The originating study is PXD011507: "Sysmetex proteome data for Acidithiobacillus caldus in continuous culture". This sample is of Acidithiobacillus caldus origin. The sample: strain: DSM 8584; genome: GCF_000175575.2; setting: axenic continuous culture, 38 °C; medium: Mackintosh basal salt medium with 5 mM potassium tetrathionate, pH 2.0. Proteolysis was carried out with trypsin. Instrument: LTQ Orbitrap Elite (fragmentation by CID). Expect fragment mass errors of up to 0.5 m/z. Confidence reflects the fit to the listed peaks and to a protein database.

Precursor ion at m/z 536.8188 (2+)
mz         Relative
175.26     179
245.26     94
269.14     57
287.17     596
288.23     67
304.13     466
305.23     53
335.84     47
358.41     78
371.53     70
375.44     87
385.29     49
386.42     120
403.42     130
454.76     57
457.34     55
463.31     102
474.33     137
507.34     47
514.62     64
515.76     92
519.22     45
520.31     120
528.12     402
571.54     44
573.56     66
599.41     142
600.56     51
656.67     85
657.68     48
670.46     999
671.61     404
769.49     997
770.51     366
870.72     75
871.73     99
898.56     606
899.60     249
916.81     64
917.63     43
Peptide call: FRVPVGLER
Conf.: almost certain, 99%
Chemical formula: C49H81N15O12
Theoretical neutral mass: 1071.6189 Da
Precursor error: +3.9 ppm
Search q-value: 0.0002
Precursor neutral mass: 1071.623 Da
Order not shown by the fragments: P4-V5, G6-E8
Peak identities:
ion	m/z
y6	670.46
y7	769.49
b8	898.56
y2 or b2	304.13
y6 13C	671.61
parent-H2O^2+	528.12
y7 13C	770.51
b8 13C	899.60
y1	175.26
b5	599.41
y4	474.33
b3	403.42
y8^2+	463.31
a3	375.44
y4-NH3	457.34
b5 13C	600.56
y6^2+	335.84